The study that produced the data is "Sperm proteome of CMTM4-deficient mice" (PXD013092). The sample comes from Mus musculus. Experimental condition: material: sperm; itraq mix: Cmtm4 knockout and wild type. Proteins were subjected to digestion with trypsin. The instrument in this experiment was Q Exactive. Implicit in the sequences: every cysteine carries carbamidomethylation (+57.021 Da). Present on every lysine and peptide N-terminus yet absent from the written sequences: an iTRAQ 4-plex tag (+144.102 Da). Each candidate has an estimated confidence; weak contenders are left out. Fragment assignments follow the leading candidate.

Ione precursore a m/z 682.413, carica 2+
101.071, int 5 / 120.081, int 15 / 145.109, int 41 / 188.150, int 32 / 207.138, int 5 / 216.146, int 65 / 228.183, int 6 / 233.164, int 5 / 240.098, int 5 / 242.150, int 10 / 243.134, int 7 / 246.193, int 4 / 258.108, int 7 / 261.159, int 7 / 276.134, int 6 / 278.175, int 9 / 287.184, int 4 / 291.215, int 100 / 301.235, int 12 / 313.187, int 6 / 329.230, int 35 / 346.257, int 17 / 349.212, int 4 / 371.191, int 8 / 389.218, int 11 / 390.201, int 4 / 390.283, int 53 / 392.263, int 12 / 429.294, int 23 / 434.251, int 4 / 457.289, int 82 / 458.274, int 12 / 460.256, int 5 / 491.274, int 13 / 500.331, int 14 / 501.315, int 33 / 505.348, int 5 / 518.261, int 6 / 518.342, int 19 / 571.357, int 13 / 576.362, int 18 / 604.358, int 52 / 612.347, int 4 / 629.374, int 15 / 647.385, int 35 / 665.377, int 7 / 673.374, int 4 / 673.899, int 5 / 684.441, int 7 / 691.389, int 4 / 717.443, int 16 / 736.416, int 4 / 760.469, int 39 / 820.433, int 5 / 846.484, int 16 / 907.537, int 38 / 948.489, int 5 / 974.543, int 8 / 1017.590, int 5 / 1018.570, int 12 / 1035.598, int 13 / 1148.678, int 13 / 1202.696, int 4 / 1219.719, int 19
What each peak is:
y1 291.215
b3 457.289
b1 216.146
y2 390.283
b4 604.358
intact tag 145.109
y5 760.469
y6 907.537
b2 329.230
y4 647.385
y3-NH3 501.315
a1 188.150
a3 429.294
y3 518.342
a4 576.362
b6 846.484
b5 717.443
y4-H2O 629.374
imm(F) 120.081
y3-H2O 500.331
y8 1148.678
y7 1035.598
y7-NH3 1018.570
a2 301.235
LQF internal 389.218
LQ internal 242.150
b7 974.543
LEQ internal 371.191
EQ internal 258.108
FL internal 261.159
LE internal 243.134
QFLE internal 518.261
QF internal 276.134
EQ-H2O internal 240.098
FL-CO internal 233.164
y7-H2O 1017.590
parent-NH3(2+) 673.899
imm(Q) 101.071
FLE internal 390.201
Ranked matches:
#1 ALQFLEQVK | high, 99%
Monoisotopic mass: 1362.8115 Da
Source protein: T-complex protein 1 subunit zeta (Cct6a, P80317)
Species: Mus musculus